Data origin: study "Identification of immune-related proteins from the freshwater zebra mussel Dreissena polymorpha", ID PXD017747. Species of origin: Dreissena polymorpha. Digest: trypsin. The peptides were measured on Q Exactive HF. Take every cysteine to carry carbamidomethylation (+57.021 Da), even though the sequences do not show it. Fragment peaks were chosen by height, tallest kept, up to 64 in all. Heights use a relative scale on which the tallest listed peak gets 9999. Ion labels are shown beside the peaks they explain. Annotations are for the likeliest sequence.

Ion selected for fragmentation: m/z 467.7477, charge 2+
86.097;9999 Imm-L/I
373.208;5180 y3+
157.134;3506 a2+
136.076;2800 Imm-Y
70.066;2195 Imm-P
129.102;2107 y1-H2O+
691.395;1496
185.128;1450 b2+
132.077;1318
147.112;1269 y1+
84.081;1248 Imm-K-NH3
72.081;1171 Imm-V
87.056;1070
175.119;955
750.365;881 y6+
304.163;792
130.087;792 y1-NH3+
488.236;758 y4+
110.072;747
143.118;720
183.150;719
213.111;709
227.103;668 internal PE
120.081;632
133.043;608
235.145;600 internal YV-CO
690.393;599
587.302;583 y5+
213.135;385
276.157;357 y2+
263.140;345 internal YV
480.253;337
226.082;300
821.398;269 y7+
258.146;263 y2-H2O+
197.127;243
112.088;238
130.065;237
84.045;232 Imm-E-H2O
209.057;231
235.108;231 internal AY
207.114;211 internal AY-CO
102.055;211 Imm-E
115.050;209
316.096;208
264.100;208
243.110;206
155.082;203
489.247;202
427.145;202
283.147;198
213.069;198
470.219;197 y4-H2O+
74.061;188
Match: LAYVDPEK
Confidence: high
Mods: none
Chemical formula: C43H67N9O14
Monoisotopic mass: 933.4807 Da
Backbone bonds with an ion: 7 of 7
Protein match: STI1/HOP DP domain-containing protein (DPMN_087679, A0A9D4QVU0)
Organism: Dreissena polymorpha
Stretches of unproven order: none